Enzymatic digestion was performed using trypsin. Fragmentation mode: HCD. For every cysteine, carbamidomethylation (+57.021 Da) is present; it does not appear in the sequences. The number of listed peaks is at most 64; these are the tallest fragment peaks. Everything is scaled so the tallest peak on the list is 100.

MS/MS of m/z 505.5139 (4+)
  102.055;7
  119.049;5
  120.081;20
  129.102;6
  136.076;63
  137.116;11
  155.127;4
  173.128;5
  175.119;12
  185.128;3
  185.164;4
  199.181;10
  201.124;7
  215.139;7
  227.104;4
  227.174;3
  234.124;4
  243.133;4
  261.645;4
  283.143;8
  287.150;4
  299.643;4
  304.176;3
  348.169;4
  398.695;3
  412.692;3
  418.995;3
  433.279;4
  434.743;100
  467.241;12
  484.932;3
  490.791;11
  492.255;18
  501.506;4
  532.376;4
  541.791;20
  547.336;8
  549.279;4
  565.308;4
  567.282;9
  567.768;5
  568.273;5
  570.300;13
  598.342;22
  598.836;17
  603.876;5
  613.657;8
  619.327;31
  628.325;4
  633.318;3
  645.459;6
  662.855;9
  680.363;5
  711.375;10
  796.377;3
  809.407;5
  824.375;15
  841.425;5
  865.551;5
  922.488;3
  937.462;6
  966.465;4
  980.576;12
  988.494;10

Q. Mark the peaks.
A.
- 175.119: y1 +R
- 565.308: y4 +QYV
- 434.743: y6^2+ +FR
- 492.255: y7^2+ +D
- 541.791: y8^2+ +V
- 662.855: y10^2+ +EL
- 711.375: y11^2+ +P
- 570.300: y13^3+ +RM
- 619.327: y14^3+ +F
- 467.241: b3 +YFR
- 234.124: b3^2+
- 299.643: b4^2+ +M
- 348.169: b5^2+ +P
- 824.375: b6 +E
- 412.692: b6^2+
- 937.462: b7 +L
- 567.282: b9-H2O^2+
- 567.768: b9-NH3^2+
- 283.143: a2
- 796.377: a6
- 215.139: EL-CO internal
- 227.104: PE internal
- 243.133: EL internal
- 304.176: FR internal
- 102.055: imm E
- 120.081: imm F
- 136.076: imm Y
- 568.273: b9-NH3^2+ M+1

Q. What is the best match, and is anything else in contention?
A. YFRMPELVDFRQYVR
ID confidence: very high, 99%